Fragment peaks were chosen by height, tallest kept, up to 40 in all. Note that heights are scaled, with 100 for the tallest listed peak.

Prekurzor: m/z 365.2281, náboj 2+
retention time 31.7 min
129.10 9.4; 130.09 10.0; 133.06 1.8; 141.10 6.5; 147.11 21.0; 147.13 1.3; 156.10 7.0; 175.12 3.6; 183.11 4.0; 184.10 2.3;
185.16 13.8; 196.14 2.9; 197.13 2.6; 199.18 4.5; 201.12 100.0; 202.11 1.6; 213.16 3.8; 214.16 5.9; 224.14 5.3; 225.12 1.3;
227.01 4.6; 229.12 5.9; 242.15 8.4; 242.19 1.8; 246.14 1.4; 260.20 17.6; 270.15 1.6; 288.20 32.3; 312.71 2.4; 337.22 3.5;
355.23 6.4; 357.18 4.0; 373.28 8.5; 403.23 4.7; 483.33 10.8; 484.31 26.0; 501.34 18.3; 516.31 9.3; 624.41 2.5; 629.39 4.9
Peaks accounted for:
a2: 201.12
y5-NH3: 484.31
y1: 147.11
y5: 501.34
y2: 260.20
y1-NH3: 130.09
y1-H2O: 129.10
y3: 373.28
internal-LAG: 242.15
internal-LAGL: 355.23
b2: 229.12
b4: 357.18
y2-H2O: 242.19
Candidates, best first:
* DLAGLLK	0.45
* DIAGLLK	0.45
Leucine and isoleucine cannot be told apart here.
Neutral mass: 728.442 Da

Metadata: Organism of origin: Homo sapiens. The protease used was trypsin. MS instrument: Orbitrap Exploris 480 | fragmentation: HCD.